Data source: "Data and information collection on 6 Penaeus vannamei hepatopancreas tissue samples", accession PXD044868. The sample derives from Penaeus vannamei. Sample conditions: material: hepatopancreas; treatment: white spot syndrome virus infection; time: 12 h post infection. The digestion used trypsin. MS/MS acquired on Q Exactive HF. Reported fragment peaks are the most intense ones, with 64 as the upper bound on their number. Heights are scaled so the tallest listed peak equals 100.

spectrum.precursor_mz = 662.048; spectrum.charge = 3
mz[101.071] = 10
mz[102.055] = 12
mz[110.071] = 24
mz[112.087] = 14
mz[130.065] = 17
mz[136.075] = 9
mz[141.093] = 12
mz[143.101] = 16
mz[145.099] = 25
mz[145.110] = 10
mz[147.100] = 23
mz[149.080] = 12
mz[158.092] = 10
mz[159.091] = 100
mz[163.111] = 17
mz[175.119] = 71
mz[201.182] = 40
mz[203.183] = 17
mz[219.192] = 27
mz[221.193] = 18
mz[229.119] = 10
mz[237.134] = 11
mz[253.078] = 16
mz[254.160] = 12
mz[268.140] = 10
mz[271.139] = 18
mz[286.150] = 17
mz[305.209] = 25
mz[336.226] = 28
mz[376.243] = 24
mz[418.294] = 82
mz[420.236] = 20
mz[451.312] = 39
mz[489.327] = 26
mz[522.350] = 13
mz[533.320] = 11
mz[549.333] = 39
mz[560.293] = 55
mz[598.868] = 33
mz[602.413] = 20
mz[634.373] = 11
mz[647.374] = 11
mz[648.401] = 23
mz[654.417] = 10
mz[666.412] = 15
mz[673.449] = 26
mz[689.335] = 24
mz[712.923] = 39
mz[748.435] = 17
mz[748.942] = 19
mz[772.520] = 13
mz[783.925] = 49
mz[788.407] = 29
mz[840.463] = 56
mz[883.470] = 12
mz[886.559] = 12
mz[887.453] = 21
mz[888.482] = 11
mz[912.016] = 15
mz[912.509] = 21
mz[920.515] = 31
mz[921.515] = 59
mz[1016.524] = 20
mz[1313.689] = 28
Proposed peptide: (itraq8)-LPRPTVEVVEAWQR
Certainty: confident
Modified residues: an iTRAQ 8-plex tag on the N-terminus; Calculated mass: 1983.1208 Da; Share of listed intensity explained: 50%; From protein: Putative vascular endothelial growth factor receptor 1 isoform X3 (C7M84_005398, A0A3R7QEA9); Species: Penaeus vannamei; Neutral mass: 1983.122 Da; Order not fixed by the main ion series: P2-R3, P4-V6, W12-Q13
Fragment matches:
mz[101.071] = 10 immonium Q
mz[102.055] = 12 immonium E
mz[110.071] = 24 n/a
mz[112.087] = 14 immonium R-NH3
mz[130.065] = 17 n/a
mz[136.075] = 9 n/a
mz[141.093] = 12 n/a
mz[143.101] = 16 n/a
mz[145.099] = 25 n/a
mz[145.110] = 10 n/a
mz[147.100] = 23 n/a
mz[149.080] = 12 n/a
mz[158.092] = 10 y1-NH3
mz[159.091] = 100 immonium W
mz[163.111] = 17 n/a
mz[175.119] = 71 y1
mz[201.182] = 40 n/a
mz[203.183] = 17 n/a
mz[219.192] = 27 n/a
mz[221.193] = 18 n/a
mz[229.119] = 10 VE internal
mz[237.134] = 11 n/a
mz[253.078] = 16 n/a
mz[254.160] = 12 PR internal
mz[268.140] = 10 n/a
mz[271.139] = 18 n/a
mz[286.150] = 17 y2-NH3
mz[305.209] = 25 n/a
mz[336.226] = 28 b3++
mz[376.243] = 24 b4-NH3++
mz[418.294] = 82 b1
mz[420.236] = 20 n/a
mz[451.312] = 39 n/a
mz[489.327] = 26 n/a
mz[522.350] = 13 n/a
mz[533.320] = 11 n/a
mz[549.333] = 39 b7++
mz[560.293] = 55 y4
mz[598.868] = 33 b8++
mz[602.413] = 20 n/a
mz[634.373] = 11 n/a
mz[647.374] = 11 n/a
mz[648.401] = 23 b9++
mz[654.417] = 10 b3-NH3
mz[666.412] = 15 n/a
mz[673.449] = 26 n/a
mz[689.335] = 24 y5
mz[712.923] = 39 b10++
mz[748.435] = 17 b11++
mz[748.942] = 19 b11++ isotope
mz[772.520] = 13 n/a
mz[783.925] = 49 y13++
mz[788.407] = 29 y6
mz[840.463] = 56 n/a
mz[883.470] = 12 n/a
mz[886.559] = 12 n/a
mz[887.453] = 21 n/a
mz[888.482] = 11 n/a
mz[912.016] = 15 n/a
mz[912.509] = 21 n/a
mz[920.515] = 31 n/a
mz[921.515] = 59 n/a
mz[1016.524] = 20 y8
mz[1313.689] = 28 y11
Probably co-isolated: (itraq8)-AILAVGGWNEGSAK(itraq8)/3 at m/z 661.05, with b3 602.413, y4 666.412, b4 673.449, b5 772.520, b7 886.559